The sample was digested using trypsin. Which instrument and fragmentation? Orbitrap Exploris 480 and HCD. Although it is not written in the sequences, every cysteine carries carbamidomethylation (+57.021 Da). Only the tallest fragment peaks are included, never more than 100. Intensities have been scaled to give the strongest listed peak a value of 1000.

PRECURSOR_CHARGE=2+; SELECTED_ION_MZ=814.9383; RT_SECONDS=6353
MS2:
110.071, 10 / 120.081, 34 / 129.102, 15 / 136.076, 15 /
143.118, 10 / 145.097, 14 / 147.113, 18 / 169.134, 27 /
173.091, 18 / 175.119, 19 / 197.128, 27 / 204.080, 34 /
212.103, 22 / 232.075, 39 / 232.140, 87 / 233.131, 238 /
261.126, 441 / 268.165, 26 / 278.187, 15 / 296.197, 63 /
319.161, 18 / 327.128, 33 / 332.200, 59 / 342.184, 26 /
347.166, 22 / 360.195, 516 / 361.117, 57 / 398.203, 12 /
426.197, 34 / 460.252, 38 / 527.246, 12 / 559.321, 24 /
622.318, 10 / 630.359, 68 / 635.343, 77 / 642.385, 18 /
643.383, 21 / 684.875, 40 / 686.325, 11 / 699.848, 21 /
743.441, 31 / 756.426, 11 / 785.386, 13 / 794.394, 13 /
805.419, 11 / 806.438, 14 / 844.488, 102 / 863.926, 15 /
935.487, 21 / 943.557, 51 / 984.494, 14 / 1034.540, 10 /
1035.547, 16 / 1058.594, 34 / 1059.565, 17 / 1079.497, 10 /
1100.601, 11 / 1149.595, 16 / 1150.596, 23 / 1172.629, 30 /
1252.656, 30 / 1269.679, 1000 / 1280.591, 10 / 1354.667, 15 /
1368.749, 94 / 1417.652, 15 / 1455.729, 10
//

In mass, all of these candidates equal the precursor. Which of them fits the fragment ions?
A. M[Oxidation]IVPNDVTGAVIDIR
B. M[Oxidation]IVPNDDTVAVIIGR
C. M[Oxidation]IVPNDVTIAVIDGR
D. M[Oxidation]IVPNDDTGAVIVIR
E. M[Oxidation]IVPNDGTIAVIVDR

M[Oxidation]IVPNDVTIAVIDGR, listed as C.

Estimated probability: 0.99
Fragment assignments: 1269.679 (y12); 360.195 (b3); 261.126 (b2); 233.131 (a2); 844.488 (y8); 1368.749 (y13); 232.140 (y2); 635.343 (y12^2); 630.359 (y6); 296.197 (b3-64); 332.200 (a3); 943.557 (y9); 684.875 (y13^2); 460.252 (y4); 426.197 (int. VPND); 327.128 (int. PND); 743.441 (y7); 1172.629 (y11); 1252.656 (y12-17); 197.128 (b2-64); 342.184 (b3-18); 559.321 (y5); 212.103 (int. PN); 347.166 (y3); 175.119 (y1); 785.386 (b7); 527.246 (int. PNDVT); 622.318 (b6-64)